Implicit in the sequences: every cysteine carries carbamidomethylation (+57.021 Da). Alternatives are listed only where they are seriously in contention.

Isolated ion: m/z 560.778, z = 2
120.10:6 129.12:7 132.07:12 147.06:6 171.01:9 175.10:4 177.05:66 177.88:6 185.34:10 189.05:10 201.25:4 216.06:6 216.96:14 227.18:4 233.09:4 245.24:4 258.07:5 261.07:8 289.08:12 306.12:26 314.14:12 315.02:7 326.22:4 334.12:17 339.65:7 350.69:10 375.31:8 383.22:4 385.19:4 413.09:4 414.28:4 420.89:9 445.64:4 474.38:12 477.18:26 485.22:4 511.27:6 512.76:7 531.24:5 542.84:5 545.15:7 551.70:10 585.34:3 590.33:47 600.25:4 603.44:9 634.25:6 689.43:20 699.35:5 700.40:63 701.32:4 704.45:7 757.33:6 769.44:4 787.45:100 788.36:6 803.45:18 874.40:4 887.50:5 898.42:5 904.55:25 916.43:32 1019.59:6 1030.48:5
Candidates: {"TDTNVLYER[Label:13C(6)15N(4)]": "secure, 99%"}
Chemical formula: C41[13C]6H75N9[15N]4O18; Calculated monoisotopic mass: 1119.5436 Da; Share of listed intensity explained: 27%; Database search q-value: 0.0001; From protein: Adenylate kinase isoenzyme 6 (AK6, Q9Y3D8); Position in protein: 97-105
Interpreted peaks: 590.33 = y4 | 477.18 = y3 | 904.55 = y7 | 689.43 = y5 | 803.45 = y6 | 216.96 = b2 | 314.14 = y2 | 551.70 = precursor-H2O++ | 185.34 = y1 | 189.05 = a2 | 1019.59 = y8 | 531.24 = b5 | 887.50 = y7-NH3 | 414.28 = b4-H2O

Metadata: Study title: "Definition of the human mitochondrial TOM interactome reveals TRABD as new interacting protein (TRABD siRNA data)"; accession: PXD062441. Sample source (organism): Homo sapiens. Sample details: strain: HEK293 Flp-In T-REx; material: whole cell lysate; medium: SILAC DMEM high glucose with 10% dialyzed FBS; time: 72 h after siRNA transfection; silac mix: TRABD siRNA versus non-targeting siRNA. The proteins were cleaved with trypsin. Instrument = Orbitrap Ascend; fragmentation = HCD. Fragment m/z values are accurate only to about 0.5.